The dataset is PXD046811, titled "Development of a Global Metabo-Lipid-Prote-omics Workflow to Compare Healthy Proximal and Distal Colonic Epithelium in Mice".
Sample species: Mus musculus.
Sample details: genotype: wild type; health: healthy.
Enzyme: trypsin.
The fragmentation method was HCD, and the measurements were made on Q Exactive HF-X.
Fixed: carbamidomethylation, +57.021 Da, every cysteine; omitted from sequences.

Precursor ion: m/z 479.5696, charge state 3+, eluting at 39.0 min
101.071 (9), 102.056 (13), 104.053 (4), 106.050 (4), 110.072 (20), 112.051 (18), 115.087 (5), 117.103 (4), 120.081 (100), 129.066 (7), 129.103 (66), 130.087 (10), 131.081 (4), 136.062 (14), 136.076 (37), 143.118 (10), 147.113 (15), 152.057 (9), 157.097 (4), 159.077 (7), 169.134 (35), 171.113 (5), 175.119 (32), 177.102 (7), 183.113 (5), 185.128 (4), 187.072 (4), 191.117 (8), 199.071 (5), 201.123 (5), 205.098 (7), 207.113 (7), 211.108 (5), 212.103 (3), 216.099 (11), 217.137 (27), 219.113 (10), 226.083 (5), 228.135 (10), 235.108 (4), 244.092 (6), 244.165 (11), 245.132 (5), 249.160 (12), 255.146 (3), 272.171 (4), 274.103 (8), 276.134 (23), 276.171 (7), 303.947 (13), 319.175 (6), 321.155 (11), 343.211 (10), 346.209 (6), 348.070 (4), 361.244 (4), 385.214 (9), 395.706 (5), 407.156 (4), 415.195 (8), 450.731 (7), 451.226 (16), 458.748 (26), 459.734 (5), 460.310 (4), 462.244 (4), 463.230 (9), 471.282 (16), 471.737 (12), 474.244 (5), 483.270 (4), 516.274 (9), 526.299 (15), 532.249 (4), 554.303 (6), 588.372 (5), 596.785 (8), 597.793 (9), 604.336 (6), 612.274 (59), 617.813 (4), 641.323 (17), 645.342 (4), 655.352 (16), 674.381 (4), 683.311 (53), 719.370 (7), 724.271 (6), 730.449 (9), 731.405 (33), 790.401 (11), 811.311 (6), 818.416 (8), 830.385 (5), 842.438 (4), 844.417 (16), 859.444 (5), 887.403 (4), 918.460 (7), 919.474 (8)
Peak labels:
147.113	y1
346.209	y4
483.270	y5
554.303	y6
655.352	y7
818.416	y8
919.474	y9
596.785	y12(2+)
245.132	b2
129.103	y1-18
130.087	y1-17
201.123	y2-17
319.175	y7-18(2+)
217.137	a2
104.053	immonium M
110.072	immonium H
136.076	immonium Y
What it could be:
1. LMTGDTYTAHAGAK (90%)
Elemental formula: C61H97N17O21S | Monoisotopic mass: 1435.6766 Da | Backbone bonds with an ion: 8 of 13 | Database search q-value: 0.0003